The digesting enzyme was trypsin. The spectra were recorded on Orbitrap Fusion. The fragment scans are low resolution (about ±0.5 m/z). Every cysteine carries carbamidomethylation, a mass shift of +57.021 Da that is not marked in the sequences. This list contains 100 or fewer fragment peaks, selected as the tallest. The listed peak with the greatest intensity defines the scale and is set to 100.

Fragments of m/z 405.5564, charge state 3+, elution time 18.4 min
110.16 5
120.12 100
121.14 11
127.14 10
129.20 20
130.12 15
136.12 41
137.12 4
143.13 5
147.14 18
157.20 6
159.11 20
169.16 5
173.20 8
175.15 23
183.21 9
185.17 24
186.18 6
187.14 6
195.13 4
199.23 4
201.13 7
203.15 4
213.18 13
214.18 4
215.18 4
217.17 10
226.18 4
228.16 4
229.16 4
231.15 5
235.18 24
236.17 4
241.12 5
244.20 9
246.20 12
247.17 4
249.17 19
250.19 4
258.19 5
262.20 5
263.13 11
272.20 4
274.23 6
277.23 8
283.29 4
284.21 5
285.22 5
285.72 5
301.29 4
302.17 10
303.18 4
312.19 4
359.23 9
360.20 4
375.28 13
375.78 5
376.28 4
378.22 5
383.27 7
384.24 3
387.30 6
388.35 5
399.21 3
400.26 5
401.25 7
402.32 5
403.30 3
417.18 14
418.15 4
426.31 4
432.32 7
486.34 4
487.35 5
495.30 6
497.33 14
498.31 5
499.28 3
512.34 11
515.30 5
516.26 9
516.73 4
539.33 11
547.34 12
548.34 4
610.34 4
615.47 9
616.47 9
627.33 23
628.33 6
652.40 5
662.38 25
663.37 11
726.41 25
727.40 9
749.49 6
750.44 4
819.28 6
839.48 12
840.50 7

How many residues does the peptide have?
Length: 10 residues.

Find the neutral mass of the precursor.
1213.647 Da, i.e. (m/z − 1.00728) × 3.

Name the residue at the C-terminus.
Arginine (R).

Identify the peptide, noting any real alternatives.
IYVLVDEAHR
Conf.: confident

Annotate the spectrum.
110.16 is Imm-H, 136.12 is Imm-Y, 175.15 is y1, 249.17 is a2, 277.23 is b2, 312.19 is y2, 383.27 is y3, 512.34 is y4, 627.33 is y5, 628.33 is y5+i, 726.41 is y6, 727.40 is y6+i, 839.48 is y7, 840.50 is y7+i

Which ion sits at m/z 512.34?
The identity of the m/z 512.34 peak is y4: the last 4 residues (EAHR), charge 1+.